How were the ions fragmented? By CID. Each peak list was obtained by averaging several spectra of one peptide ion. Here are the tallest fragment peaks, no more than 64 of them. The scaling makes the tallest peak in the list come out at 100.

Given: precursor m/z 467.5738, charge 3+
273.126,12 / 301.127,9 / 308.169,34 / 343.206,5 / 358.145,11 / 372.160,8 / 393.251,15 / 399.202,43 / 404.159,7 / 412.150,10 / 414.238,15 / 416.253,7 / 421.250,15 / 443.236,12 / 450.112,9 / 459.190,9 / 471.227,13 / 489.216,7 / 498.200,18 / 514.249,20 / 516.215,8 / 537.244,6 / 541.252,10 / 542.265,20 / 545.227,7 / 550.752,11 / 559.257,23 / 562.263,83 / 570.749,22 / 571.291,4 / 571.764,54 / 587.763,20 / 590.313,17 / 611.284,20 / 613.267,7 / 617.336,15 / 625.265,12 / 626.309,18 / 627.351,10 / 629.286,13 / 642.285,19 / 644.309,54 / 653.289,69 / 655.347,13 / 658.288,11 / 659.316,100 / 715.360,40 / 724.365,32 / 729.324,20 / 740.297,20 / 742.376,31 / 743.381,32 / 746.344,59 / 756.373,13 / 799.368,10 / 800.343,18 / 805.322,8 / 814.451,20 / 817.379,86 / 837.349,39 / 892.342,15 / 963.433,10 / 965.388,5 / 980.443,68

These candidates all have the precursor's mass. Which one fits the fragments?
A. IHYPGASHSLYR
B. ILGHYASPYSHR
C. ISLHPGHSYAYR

B, sequence ILGHYASPYSHR. b and y ions matched in the spectrum: 1 for A, 12 for B and 3 for C.

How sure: almost certain
Identified fragments: 659.316 y5+; 817.379 y7+; 562.263 y4+; 980.443 y8+; 746.344 y6+; 644.309 y11++; 399.202 y3+; 308.169 int LGH; 724.365 b7-H2O+; 742.376 b7+; 559.257 y9++; 729.324 y6-NH3+; 587.763 y10++; 642.285 y5-NH3+; 800.343 y7-NH3+; 421.250 b4+; 393.251 a4+; 471.227 int LGHY; 655.347 b6+; 273.126 y4-NH3++; 358.145 int GHY; 799.368 y7-H2O+; 627.351 a6+; 459.190 int HYAS; 301.127 int HY; 372.160 int HYA